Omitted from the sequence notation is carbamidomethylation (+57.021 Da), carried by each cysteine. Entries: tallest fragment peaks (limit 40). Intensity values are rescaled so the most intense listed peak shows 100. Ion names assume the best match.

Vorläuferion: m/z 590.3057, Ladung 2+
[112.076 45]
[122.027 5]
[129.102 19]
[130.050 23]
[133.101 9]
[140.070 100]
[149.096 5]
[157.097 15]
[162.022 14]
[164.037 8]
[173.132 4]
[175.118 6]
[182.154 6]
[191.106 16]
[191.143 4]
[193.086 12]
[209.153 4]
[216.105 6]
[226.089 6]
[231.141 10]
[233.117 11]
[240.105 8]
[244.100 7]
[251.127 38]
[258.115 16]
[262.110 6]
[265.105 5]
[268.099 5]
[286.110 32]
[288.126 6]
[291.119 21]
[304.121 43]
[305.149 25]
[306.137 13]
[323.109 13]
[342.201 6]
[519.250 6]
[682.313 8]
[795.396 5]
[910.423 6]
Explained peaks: y1 at 175.118 | y5 at 519.250 | y6 at 682.313 | y7 at 795.396 | y8 at 910.423 | b1 at 157.097 | a1 at 129.102
Sequences that fit:
1. [Carbamyl]-LLDLYASGER	0.75
Precursor neutral mass: 1178.597 Da

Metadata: The biological source of the sample is Rattus norvegicus. Sample conditions: method: nanoLC-MS/MS, data-dependent acquisition, label-free. The proteins had been digested by trypsin.